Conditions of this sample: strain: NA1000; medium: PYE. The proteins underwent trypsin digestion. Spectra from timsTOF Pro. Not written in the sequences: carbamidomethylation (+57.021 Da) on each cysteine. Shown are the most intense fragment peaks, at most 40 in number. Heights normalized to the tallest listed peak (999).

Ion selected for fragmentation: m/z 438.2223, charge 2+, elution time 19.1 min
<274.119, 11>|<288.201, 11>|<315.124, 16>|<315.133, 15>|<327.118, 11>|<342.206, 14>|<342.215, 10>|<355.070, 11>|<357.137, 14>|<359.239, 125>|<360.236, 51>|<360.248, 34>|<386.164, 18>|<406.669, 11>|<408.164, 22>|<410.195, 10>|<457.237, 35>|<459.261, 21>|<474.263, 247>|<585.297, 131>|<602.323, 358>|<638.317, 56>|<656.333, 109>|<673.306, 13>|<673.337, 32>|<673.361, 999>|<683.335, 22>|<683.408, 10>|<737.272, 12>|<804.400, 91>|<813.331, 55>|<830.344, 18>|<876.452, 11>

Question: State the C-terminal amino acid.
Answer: Arginine, R.

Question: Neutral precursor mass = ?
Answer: 874.430 Da. Working: subtract the proton mass 1.00728 from the m/z, then multiply by 2.

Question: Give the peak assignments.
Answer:
  288.201 y2 +LR
  359.239 y3 +A
  474.263 y4 +D
  602.323 y5 +Q
  673.361 y6 +A
  804.400 y7 +M
  274.119 b3 +AMA
  342.215 y3-NH3
  457.237 y4-NH3
  585.297 y5-NH3
  656.333 y6-NH3
  386.164 internal AQDA

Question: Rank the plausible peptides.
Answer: AMAQDALR
Confidence in the match: 99%